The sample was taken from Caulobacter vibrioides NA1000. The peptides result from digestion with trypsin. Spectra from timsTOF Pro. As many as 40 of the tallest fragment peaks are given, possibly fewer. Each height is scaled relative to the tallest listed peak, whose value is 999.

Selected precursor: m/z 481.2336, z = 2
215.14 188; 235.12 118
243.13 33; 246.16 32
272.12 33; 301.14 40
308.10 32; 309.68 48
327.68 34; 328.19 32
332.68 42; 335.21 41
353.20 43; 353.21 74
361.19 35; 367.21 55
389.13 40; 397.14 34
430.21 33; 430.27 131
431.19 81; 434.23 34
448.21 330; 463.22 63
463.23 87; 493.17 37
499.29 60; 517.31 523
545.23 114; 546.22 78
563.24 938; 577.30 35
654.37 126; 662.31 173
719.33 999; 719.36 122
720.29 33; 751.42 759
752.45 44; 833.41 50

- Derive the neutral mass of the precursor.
  Taking the proton mass 1.00728 off the m/z and then multiplying by 2 gives 960.453 Da.

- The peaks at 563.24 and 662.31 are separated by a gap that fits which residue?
  Taking the difference yields 99.07, in agreement with valine (V), residue mass 99.07.

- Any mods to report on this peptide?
  None.

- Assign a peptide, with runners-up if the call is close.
  1) ELGVDSEGR: 0.99

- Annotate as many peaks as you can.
  215.14,a2
272.12,GVD internal
389.13,DSEG internal
430.21,y4-H2O
448.21,y4
545.23,y5-H2O
546.22,y5-NH3
563.24,y5
662.31,y6
719.33,y7